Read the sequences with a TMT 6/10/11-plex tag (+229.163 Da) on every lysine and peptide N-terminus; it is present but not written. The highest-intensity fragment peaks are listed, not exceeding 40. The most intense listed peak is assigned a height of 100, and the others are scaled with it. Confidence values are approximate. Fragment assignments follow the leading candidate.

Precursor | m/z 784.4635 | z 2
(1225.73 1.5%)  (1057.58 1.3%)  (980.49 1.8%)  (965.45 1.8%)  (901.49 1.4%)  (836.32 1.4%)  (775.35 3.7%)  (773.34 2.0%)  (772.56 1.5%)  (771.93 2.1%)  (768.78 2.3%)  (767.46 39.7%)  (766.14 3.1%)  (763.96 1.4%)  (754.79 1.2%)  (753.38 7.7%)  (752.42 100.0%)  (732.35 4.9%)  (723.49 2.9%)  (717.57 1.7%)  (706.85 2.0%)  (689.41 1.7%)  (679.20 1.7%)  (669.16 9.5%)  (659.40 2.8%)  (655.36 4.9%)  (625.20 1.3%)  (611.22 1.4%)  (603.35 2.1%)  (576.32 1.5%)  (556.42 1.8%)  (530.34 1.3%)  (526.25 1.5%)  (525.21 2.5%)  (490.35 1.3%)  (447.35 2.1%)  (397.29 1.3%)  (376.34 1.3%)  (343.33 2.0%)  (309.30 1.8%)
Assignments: 343.33 (b1), 447.35 (y2), 576.32 (y3), 603.35 (b3), 732.35 (b4), 775.35 (p-H2O++)
Top hit: LFLEM[Oxidation]LEAK
Estimated confidence: 90%
Chemical formula: C67[13C]8H124N12[15N]2O19S; Calculated monoisotopic mass: 1566.9097 Da; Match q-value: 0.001; Order taken from the database: F2-L3, M5-L6, A8-K9

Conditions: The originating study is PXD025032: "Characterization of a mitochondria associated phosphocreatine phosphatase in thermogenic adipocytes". Sample source (organism): Mus musculus. The study asks what enzyme drives futile creatine cycling in thermogenic fat cells. A purified mitochondrial fraction with phosphocreatine hydrolase activity was analysed by quantitative proteomics, identifying TNAP, and adipose tissue from mice with adipocyte TNAP depletion was compared with controls. Samples were TMTpro-multiplexed, so each run holds several conditions. Digestion of the proteins employed trypsin. Fragment spectra were generated by CID and measured on Orbitrap Fusion Lumos. Fragments were measured at unit resolution, so match them within 0.5 m/z.